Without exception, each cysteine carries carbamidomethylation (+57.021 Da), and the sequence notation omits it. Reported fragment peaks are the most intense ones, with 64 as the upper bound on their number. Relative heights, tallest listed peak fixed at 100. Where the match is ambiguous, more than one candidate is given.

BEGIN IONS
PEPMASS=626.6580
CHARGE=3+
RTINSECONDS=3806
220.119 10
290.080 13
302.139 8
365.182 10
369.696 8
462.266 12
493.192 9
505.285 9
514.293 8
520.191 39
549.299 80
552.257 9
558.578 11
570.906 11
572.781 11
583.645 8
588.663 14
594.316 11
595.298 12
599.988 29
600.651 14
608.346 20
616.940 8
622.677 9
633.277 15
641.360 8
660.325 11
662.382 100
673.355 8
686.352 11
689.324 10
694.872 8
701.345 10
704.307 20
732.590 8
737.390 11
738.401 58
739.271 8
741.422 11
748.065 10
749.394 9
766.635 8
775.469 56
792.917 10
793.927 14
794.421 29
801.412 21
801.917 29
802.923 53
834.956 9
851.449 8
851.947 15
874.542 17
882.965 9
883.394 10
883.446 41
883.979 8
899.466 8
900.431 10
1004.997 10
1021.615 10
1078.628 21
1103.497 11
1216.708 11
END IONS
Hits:
1) ICEPYHGFVILSTVSR (confidence 50%)
2) LCEPYHGFVILSTVSR (confidence 50%)
These differ only by I and L, which have the same mass.
Observed mass: 1876.952 Da
Identified fragments (best match):
290.080 internal CE
462.266 y4
549.299 y5
552.257 b9++
608.346 y11++
662.382 y6
701.345 internal PYHGFV
738.401 y13++
775.469 y7
793.927 y14-H2O++
794.421 y14-NH3++
802.923 y14++
874.542 y8
1021.615 y9
1078.628 y10
1103.497 b9

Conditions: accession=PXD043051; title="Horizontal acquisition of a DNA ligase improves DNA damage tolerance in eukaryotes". Origin (species): Adineta vaga. Experimental condition: material: whole animal soluble protein extract. Protein cleavage by trypsin. Analysis was carried out on timsTOF Pro.